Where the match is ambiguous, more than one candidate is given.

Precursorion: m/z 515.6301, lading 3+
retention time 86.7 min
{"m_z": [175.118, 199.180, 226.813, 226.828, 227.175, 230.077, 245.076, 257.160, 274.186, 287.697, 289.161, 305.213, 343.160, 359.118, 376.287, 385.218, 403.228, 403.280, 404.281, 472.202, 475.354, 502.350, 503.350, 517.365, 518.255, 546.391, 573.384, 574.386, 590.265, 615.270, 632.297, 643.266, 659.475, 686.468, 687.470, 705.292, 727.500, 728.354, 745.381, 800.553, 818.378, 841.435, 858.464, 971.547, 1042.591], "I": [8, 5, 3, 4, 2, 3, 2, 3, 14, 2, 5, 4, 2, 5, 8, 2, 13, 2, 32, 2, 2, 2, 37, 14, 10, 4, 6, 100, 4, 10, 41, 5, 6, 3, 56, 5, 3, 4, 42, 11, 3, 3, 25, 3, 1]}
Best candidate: (+304.21)-VLPIIDWDNR
Certainty: 0.99
Chemical formula: C65[13C]7H114N16[15N]2O19; Calculated monoisotopic mass: 1543.8683 Da; Precursor mass error: +0.1 ppm
Fragment assignments: 404.281: b1, 517.365: b2, 376.287: a1, 175.118: y1, 705.292: y5, 289.161: y2, 590.265: y4, 305.213: tag ion, 818.378: y6, 727.500: b4
Probably co-isolated: (+304.21)-VVAILLNDEVR/3 at m/z 515.65, with 274.186: y2, 403.228: y3, 503.350: b2, 518.255: y4, 574.386: b3, 632.297: y5, 687.470: b4, 745.381: y6, 800.553: b5, 858.464: y7, 971.547: y8, 1042.591: y9

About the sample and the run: Proteolytic enzyme: trypsin. Data were collected on Orbitrap Fusion Lumos.